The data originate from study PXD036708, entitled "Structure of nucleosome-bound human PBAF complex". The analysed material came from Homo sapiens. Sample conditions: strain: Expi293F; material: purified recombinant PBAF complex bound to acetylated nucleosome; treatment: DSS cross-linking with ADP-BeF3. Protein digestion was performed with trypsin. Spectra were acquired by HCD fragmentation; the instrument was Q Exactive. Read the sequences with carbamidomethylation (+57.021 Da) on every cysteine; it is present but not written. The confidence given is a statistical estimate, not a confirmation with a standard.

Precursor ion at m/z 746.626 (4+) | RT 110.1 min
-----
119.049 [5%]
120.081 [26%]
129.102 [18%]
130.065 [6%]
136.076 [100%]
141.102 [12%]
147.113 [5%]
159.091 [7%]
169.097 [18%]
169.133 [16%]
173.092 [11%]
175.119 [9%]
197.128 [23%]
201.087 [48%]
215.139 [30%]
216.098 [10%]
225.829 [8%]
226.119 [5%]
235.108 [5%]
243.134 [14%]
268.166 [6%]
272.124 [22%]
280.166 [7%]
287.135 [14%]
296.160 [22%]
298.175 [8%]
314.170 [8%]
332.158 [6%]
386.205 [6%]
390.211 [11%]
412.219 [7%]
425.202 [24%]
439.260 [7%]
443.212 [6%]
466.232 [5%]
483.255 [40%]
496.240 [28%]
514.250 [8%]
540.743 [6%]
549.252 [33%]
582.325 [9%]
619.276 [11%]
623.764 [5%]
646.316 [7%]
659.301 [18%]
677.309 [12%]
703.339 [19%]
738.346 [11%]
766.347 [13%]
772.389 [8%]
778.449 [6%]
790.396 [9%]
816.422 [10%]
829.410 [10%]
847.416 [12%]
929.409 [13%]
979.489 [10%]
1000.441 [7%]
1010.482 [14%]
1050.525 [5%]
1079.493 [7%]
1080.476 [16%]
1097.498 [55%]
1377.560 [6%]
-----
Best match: unidentified
Precursor neutral mass: 2982.475 Da